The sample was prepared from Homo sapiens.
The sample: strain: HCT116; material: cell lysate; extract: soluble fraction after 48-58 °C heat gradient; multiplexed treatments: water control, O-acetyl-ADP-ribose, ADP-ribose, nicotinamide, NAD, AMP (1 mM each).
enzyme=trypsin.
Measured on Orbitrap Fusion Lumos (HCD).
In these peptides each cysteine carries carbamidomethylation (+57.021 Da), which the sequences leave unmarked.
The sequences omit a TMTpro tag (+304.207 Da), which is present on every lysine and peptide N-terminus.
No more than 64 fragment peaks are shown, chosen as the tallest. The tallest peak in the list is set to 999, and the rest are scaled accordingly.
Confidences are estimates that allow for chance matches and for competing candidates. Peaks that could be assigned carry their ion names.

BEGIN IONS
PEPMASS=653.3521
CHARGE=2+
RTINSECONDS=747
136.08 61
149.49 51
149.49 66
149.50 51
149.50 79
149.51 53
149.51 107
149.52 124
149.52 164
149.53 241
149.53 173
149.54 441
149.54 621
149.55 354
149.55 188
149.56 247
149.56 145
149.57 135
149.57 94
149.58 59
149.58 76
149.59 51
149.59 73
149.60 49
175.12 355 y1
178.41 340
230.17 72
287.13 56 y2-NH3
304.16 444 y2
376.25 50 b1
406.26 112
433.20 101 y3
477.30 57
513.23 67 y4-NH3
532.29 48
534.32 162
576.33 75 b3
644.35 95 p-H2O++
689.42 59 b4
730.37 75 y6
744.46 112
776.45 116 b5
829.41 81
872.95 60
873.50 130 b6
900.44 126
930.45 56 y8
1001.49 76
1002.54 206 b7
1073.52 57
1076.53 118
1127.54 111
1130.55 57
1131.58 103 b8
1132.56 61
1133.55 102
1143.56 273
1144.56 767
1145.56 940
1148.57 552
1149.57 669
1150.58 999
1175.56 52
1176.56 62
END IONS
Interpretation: AAELSPEER
Estimated confidence: very strong, 99%
PTMs: only the fixed ones
Calculated monoisotopic mass: 1304.6897 Da
Precursor error: -0.0 ppm
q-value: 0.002
Protein: RNA-binding E3 ubiquitin-protein ligase MEX3C (MEX3C, Q5U5Q3)
Organism: Homo sapiens
Measured neutral mass: 1304.690 Da
Order taken from the database: A2-E3